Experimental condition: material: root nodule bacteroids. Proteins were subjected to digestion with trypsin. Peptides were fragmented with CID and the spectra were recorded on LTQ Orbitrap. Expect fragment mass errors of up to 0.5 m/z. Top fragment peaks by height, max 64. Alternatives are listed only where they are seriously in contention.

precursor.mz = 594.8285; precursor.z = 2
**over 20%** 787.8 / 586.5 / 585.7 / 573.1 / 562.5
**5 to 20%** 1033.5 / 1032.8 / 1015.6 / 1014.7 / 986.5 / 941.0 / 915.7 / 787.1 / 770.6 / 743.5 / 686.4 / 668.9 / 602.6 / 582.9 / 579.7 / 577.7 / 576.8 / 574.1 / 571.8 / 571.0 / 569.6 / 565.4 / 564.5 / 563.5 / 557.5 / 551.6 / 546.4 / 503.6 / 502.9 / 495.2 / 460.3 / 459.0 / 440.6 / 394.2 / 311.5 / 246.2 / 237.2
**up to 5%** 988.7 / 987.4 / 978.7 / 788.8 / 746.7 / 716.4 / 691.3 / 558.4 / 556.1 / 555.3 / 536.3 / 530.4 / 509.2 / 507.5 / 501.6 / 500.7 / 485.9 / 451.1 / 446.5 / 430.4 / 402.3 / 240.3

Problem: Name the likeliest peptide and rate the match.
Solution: TGSRGQVTQVR
How sure: 0.99

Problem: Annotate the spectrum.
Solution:
- b(3), 246.2
- y(4), 503.6
- b(6)-H2O, 569.6
- precursor-H2O^2, 585.7
- y(5), 602.6
- b(7), 686.4
- y(7) or b(8), 787.8
- b(9), 915.7
- b(10), 1014.7

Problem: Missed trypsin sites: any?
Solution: Uncut after R4; total 1.